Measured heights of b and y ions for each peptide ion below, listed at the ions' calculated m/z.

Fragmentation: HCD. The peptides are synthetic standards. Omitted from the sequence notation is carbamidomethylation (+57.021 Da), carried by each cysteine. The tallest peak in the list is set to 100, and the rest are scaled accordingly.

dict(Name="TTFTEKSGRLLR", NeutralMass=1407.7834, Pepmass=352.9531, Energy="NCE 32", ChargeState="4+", peaks={175.119: (13, "y1"), 203.103: (7, "b2"), 288.203: (2, "y2"), 307.708: (3, "y5(2+)"), 351.224: (23, "y6(2+)"), 353.880: (5, "y9(3+)"), 401.287: (4, "y3"), 402.903: (6, "y10(3+)"), 415.272: (33, "y7(2+)"), 479.793: (38, "y8(2+)"), 530.317: (100, "y9(2+)"), 603.851: (11, "y10(2+)"), 701.442: (1, "y6")})

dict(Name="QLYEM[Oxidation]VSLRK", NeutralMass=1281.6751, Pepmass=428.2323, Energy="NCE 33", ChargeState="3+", peaks={147.113: (9, "y1"), 242.150: (3, "b2"), 252.169: (10, "y4(2+)"), 301.703: (5, "y5(2+)"), 303.214: (8, "y2"), 405.213: (1, "b3"), 416.298: (23, "y3"), 439.742: (20, "y7(2+)"), 503.330: (100, "y4"), 521.273: (28, "y8(2+)"), 534.256: (3, "b4"), 568.792: (2, "b9(2+)"), 577.816: (2, "y9(2+)"), 602.398: (40, "y5"), 749.434: (14, "y6"), 878.476: (6, "y7")})

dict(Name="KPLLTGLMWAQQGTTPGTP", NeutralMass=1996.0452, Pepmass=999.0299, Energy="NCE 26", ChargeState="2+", peaks={116.071: (5, "y1"), 217.118: (8, "y2"), 226.155: (5, "b2"), 274.140: (3, "y3"), 371.193: (100, "y4"), 452.323: (5, "b4"), 472.240: (14, "y5"), 553.371: (7, "b5"), 684.379: (3, "b12(2+)"), 712.890: (4, "b13(2+)"), 723.476: (7, "b7"), 854.517: (8, "b8"), 941.498: (14, "b18(2+)"), 1040.596: (11, "b9"), 1111.633: (11, "b10"), 1239.692: (8, "b11"), 1626.867: (7, "b15")})

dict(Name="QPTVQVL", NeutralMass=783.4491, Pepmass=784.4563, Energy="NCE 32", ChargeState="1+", peaks={132.102: (28, "y1"), 226.119: (23, "b2"), 327.166: (34, "b3"), 359.229: (21, "y3"), 426.235: (100, "b4"), 554.293: (26, "b5"), 653.362: (40, "b6"), 656.398: (11, "y6")})

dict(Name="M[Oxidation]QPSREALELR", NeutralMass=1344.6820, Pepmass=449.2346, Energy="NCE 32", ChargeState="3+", peaks={175.119: (8, "y1"), 276.101: (4, "b2"), 288.203: (24, "y2"), 417.246: (7, "y3"), 443.759: (1, "y7(2+)"), 487.275: (7, "y8(2+)"), 530.330: (6, "y4"), 535.801: (100, "y9(2+)"), 599.831: (5, "y10(2+)"), 601.367: (4, "y5"), 730.409: (3, "y6")})

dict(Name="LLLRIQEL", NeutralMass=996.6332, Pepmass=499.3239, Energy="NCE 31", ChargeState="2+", peaks={132.102: (16, "y1"), 227.175: (20, "b2"), 496.361: (10, "b4"), 609.445: (7, "b5"), 658.388: (18, "y5"), 737.503: (22, "b6"), 771.472: (100, "y6"), 866.546: (22, "b7"), 884.556: (31, "y7")})

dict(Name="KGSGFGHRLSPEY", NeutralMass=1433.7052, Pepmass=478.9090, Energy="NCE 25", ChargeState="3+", peaks={182.081: (39, "y1"), 408.177: (6, "y3"), 414.217: (2, "b8(2+)"), 470.759: (2, "b9(2+)"), 514.275: (20, "b10(2+)"), 562.802: (3, "b11(2+)"), 627.323: (100, "b12(2+)"), 653.812: (5, "y12(2+)")})

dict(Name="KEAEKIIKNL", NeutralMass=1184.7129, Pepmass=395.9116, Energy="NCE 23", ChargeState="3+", peaks={132.102: (36, "y1"), 244.166: (4, "y4(2+)"), 246.145: (18, "y2"), 258.145: (7, "b2"), 293.663: (8, "b5(2+)"), 300.708: (44, "y5(2+)"), 329.182: (6, "b3"), 350.205: (27, "b6(2+)"), 364.755: (11, "y6(2+)"), 374.240: (42, "y3"), 406.747: (5, "b7(2+)"), 458.225: (25, "b4"), 464.795: (20, "y8(2+)"), 470.795: (21, "b8(2+)"), 487.324: (100, "y4"), 527.816: (36, "b9(2+)"), 529.316: (64, "y9(2+)"), 586.320: (65, "b5"), 600.408: (31, "y5"), 699.404: (5, "b6"), 812.488: (8, "b7")})

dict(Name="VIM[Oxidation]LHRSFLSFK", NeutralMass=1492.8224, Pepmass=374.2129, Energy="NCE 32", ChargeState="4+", peaks={147.113: (100, "y1"), 213.160: (5, "b2"), 294.181: (55, "y2"), 334.185: (6, "b8(3+)"), 360.195: (5, "b3"), 378.885: (4, "y9(3+)"), 381.213: (46, "y3"), 400.890: (16, "b10(3+)"), 427.239: (4, "b7(2+)"), 427.897: (5, "y10(3+)"), 442.753: (13, "y7(2+)"), 465.592: (4, "y11(3+)"), 494.297: (14, "y4"), 511.283: (52, "y8(2+)"), 567.825: (66, "y9(2+)"), 600.832: (12, "b10(2+)"), 610.338: (19, "b5"), 641.342: (52, "y10(2+)"), 728.398: (12, "y6"), 884.499: (7, "y7"), 1021.558: (7, "y8")})

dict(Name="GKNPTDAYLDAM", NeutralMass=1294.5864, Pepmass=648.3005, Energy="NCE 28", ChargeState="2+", peaks={150.058: (100, "y1"), 186.124: (28, "b2"), 221.095: (60, "y2"), 300.167: (20, "b3"), 336.122: (14, "y3"), 424.201: (9, "b8(2+)"), 449.206: (7, "y4"), 480.743: (6, "b9(2+)"), 498.267: (11, "b5"), 538.256: (22, "b10(2+)"), 573.775: (10, "b11(2+)"), 612.270: (5, "y5"), 613.294: (14, "b6"), 619.790: (3, "y11(2+)"), 684.331: (27, "b7"), 847.394: (51, "b8"), 960.479: (28, "b9"), 996.434: (9, "y9"), 1075.505: (50, "b10"), 1110.477: (3, "y10"), 1146.543: (27, "b11")})